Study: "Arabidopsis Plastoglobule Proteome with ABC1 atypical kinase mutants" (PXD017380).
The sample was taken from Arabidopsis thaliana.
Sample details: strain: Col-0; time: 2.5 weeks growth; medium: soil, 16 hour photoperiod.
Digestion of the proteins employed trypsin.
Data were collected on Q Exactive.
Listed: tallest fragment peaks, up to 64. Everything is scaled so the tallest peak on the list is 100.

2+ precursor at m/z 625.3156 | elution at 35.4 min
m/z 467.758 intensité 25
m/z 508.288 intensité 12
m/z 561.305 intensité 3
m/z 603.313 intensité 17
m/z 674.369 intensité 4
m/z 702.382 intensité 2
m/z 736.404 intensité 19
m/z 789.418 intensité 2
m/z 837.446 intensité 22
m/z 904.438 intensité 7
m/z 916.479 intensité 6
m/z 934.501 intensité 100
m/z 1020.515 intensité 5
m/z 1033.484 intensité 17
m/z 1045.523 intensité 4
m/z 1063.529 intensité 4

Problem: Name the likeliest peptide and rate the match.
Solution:
- WEPTVEGYLR, probability 99%

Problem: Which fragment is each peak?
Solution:
mz,ion
467.758,y8^2+
508.288,y4
736.404,y6
837.446,y7
916.479,y8-H2O
934.501,y8
1045.523,y9-H2O
1063.529,y9

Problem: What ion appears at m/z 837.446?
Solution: m/z 837.446 is y7: the last 7 residues (TVEGYLR), charge 1+.

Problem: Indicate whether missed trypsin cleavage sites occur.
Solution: No missed sites.

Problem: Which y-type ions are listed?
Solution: y4, y6, y7, y8 and y9.

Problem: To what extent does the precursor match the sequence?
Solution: The theoretical value, m/z 625.3142, yields a relative error of +2.2 ppm.